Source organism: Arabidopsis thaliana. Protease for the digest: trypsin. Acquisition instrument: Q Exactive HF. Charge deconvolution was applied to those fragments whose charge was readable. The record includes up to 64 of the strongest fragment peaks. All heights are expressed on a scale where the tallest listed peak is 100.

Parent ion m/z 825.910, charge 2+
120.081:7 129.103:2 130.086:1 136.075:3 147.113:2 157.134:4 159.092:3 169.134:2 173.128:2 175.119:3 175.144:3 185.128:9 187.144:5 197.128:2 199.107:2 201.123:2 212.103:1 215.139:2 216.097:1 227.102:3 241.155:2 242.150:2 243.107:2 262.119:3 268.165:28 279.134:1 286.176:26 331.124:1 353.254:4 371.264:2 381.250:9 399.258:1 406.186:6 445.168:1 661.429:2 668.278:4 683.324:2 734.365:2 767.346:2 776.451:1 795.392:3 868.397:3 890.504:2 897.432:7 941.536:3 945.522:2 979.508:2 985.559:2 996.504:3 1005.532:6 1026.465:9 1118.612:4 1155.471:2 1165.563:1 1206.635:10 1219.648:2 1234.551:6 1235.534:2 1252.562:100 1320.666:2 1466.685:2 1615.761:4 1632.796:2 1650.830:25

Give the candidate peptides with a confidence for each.
ALTIPEGTTVFDAC[+57.0215]R, probability 99%

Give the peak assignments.
120.08	immonium F
157.13	a2
173.13	int TV-28
175.12	y1
185.13	b2
187.14	int LT-28
197.13	int LT-18
199.11	int PE-28
201.12	int TV
215.14	int LT
227.10	int PE
268.17	b3-18
286.18	b3
371.26	a4
381.25	b4-18
399.26	b4
406.19	y3
668.28	y5
683.32	y12^2+
767.35	y6
868.40	y7
1026.47	y9
1234.55	y11-18
1235.53	y11-17
1252.56	y11
1466.69	y13

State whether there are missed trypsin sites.
Zero missed sites.